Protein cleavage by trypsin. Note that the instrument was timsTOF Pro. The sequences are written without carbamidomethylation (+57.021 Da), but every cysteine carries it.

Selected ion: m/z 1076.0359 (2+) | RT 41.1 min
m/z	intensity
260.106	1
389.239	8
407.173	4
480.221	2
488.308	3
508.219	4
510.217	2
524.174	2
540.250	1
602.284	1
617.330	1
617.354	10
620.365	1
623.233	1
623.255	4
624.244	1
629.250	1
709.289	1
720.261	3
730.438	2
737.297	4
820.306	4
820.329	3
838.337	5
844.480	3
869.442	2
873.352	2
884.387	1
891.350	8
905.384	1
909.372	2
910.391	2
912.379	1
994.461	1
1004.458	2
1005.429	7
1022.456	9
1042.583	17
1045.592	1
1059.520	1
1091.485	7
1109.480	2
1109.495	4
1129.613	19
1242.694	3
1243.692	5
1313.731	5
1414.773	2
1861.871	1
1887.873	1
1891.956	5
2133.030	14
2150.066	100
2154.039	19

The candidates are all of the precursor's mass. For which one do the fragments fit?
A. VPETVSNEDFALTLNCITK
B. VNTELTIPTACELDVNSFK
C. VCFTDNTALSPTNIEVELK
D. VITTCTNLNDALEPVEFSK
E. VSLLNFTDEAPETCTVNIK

Candidate C, VCFTDNTALSPTNIEVELK.

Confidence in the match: near certain, 99%
Fragment matches:
389.24  y3
488.31  y4
617.35  y5
730.44  y6
844.48  y7
1042.58  y9
1129.61  y10
1242.69  y11
1313.73  y12
1414.77  y13
1891.96  y17
260.11  b2
407.17  b3
508.22  b4
623.26  b5
737.30  b6
838.34  b7
909.37  b8
1022.46  b9
1109.50  b10
720.26  b6-NH3
820.33  b7-H2O
891.35  b8-H2O
1004.46  b9-H2O
1005.43  b9-NH3
1091.49  b10-H2O
994.46  a9